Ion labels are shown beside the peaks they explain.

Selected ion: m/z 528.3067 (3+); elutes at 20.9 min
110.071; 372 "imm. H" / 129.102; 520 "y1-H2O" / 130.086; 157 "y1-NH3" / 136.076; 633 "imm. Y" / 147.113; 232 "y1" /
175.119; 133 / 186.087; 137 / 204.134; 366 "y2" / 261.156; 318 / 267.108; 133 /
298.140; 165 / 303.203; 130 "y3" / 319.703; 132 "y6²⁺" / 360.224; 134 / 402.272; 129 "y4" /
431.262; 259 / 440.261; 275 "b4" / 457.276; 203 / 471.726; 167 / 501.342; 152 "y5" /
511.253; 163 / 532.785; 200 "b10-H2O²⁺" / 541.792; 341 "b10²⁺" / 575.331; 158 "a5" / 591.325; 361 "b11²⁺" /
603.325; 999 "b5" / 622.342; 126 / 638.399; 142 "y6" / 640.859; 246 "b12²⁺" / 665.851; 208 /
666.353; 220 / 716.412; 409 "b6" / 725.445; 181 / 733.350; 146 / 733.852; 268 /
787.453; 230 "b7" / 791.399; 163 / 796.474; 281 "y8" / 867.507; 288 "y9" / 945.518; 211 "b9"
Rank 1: RVPSYLAASHVVVGK 0.99
Modified residues: none | Share of listed intensity explained: 69% | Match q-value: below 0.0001 | Protein's organism: Akkermansia muciniphila | Order not fixed by the main ion series: R1-S4, A8-S9

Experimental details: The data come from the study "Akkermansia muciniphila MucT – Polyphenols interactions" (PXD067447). The sample material stems from Akkermansia muciniphila ATCC BAA-835. Conditions of this sample: strain: MucT (ATCC BAA-835); material: cells; medium: basal medium; treatment: vehicle control; time: 12 h. Protein digestion was performed with trypsin. Note that the data were acquired on Orbitrap Exploris 480 with HCD fragmentation.